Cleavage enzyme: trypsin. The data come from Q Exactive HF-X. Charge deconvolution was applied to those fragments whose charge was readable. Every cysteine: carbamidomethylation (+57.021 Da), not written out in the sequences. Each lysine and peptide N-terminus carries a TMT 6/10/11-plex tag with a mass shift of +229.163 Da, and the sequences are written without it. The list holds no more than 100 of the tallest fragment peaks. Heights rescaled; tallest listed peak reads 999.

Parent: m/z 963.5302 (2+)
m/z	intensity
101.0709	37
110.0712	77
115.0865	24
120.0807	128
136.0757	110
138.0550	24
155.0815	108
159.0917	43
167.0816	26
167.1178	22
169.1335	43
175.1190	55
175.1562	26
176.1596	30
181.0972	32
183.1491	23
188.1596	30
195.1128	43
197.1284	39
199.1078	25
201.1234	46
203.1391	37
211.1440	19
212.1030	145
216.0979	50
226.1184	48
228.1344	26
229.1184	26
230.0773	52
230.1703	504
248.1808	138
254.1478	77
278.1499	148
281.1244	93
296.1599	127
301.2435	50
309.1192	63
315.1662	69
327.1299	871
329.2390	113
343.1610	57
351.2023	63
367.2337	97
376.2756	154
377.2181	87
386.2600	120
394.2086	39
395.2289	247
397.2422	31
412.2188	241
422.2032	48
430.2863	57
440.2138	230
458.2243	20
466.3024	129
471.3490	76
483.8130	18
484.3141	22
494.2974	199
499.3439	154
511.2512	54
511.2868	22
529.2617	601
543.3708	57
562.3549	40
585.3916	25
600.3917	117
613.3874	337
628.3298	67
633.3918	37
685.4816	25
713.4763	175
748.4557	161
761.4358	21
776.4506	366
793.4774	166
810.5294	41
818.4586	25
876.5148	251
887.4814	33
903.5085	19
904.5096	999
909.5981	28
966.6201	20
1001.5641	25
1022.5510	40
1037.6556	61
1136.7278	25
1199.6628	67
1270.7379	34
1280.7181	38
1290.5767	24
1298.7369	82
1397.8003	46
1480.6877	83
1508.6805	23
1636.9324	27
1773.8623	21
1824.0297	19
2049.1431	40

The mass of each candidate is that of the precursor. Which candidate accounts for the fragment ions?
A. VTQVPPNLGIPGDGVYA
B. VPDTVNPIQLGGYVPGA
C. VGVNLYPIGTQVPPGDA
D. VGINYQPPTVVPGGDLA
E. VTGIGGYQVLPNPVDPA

Choose D, VGINYQPPTVVPGGDLA.

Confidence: 99%
What each peak is: 101.07 immonium Q | 136.08 immonium Y | 203.14 y2 | 212.10 internal PGG | 230.08 internal GGD | 230.17 tag ion | 254.15 internal VPG | 278.15 internal PPT-H2O | 296.16 internal PPT | 301.24 a1 | 327.13 internal PGGD | 329.24 b1 | 343.16 internal GGDL | 386.26 b2 | 395.23 internal PPTV | 397.24 internal PTVV | 440.21 internal PGGDL | 471.35 a3 | 494.30 internal PPTVV | 499.34 b3 | 511.25 y6-H2O | 529.26 y6 | 585.39 a4 | 613.39 b4 | 628.33 y7 | 748.46 a5 | 776.45 b5 | 876.51 a6 | 887.48 b6-NH3 | 904.51 b6 | 1001.56 b7 | 1022.55 y11 | 1199.66 b9 | 1270.74 a10 | 1280.72 b10-H2O | 1298.74 b10 | 1397.80 b11